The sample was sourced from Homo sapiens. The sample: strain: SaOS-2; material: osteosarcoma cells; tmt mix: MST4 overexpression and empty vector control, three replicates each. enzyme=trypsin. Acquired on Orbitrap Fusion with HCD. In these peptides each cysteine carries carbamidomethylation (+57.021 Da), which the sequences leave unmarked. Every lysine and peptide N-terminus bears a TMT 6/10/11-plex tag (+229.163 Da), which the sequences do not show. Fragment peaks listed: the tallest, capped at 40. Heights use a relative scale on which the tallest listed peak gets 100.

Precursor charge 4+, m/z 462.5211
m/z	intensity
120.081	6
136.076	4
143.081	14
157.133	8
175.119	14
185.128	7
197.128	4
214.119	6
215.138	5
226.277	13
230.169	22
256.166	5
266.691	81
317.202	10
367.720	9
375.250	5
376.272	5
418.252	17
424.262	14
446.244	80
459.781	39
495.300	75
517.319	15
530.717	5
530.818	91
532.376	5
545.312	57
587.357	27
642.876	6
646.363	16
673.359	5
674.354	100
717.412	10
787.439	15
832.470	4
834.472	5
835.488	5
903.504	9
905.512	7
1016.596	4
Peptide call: SEVELAAALSDKR
Confidence: high
Competing matches: nothing close
Mods: only the fixed ones; Backbone bonds with an ion: 11 of 12; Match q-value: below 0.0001; Source protein: Lamin-B2 (LMNB2, Q03252); Position in protein: 159-171; Protein's organism: Homo sapiens; Precursor neutral mass: 1846.055 Da; Order not fixed by the main ion series: S10-D11
Peak assignments: 143.08 = int. AA | 157.13 = int. LA-CO | 175.12 = y1 | 185.13 = int. LA | 214.12 = int. AAA | 230.17 = cleaved tag | 256.17 = int. LAA | 266.69 = y2^2 | 317.20 = b1 | 367.72 = y4^2 | 418.25 = a2 | 424.26 = y5^2 | 446.24 = b2 | 459.78 = y6^2 | 495.30 = y7^2 | 517.32 = a3 | 530.82 = y8^2 | 532.38 = y2 | 545.31 = b3 | 587.36 = y9^2 | 642.88 = y10-H2O^2 | 646.36 = a4 | 674.35 = b4 | 717.41 = y4-NH3 | 787.44 = b5